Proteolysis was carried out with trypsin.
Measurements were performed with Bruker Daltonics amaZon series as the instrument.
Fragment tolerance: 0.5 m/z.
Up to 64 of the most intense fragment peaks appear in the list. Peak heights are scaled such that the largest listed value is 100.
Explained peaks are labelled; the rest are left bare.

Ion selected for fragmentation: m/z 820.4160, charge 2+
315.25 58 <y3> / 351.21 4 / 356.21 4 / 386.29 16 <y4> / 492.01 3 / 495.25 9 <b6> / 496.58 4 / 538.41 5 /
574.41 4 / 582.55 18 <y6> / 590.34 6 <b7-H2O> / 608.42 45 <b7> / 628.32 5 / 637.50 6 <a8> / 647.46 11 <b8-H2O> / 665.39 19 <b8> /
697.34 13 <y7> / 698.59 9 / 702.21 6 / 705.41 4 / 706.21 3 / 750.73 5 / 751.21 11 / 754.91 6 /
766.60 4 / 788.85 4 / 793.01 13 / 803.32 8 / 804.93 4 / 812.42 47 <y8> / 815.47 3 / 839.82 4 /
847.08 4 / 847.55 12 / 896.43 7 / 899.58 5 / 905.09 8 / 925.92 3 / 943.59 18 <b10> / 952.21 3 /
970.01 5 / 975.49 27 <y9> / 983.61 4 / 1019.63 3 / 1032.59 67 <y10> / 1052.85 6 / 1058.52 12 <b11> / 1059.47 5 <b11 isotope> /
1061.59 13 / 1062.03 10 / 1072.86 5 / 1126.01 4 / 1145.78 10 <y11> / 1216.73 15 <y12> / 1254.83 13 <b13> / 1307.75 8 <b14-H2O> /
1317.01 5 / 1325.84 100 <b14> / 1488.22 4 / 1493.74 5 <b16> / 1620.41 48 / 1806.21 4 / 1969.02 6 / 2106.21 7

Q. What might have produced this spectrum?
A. {"GPVAVALGYDDPVAPAK": "confident, 99%"}

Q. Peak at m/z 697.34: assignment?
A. m/z 697.34: y7, the last 7 residues (DPVAPAK), charge 1+.